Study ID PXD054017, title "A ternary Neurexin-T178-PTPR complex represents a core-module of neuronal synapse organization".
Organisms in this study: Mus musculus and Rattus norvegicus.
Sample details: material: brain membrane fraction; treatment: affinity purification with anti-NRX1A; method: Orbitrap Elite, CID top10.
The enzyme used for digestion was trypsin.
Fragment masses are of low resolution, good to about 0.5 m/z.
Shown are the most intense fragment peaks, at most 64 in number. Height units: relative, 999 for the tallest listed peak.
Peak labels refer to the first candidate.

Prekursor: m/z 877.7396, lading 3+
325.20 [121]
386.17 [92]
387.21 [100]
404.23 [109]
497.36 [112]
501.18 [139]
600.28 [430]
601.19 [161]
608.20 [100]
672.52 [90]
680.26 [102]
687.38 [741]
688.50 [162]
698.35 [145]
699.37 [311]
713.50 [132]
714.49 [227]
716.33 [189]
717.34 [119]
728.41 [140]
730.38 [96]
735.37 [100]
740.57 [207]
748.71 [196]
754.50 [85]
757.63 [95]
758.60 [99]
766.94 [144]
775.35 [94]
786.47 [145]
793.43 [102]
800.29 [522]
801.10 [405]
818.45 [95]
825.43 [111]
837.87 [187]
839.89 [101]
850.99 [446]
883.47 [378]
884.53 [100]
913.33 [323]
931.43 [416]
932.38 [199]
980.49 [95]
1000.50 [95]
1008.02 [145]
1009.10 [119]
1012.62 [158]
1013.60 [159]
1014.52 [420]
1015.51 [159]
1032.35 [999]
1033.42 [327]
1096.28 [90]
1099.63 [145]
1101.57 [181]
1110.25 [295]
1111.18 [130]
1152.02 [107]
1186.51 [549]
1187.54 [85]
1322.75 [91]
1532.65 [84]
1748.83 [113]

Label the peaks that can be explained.
y3 404.23
y5 600.28
y6 687.38
y7 786.47
y8 883.47
y9 1012.62
y10 1099.63
y13++ 680.26
y16++ 800.29
y17++ 850.99
b6 501.18
b8 716.33
b10 931.43
b11 1032.35
b17 1532.65
b17++ 766.94
b19 1748.83
y3-H2O 386.17
y20-H2O++ 1013.60
b8-H2O 698.35
b10-H2O 913.33
a9 775.35
a12 1101.57
b4 or y3-NH3 387.21
b16-H2O++ or y14-H2O++ 714.49
y11 or b13 1186.51
y5 iso1 601.19
y6 iso1 688.50
y8 iso1 884.53
b10 iso1 932.38
b11 iso1 1033.42

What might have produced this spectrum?
DAEAGGSQSQTPGSTASSEPVSPVQEK
Est. probability: 0.99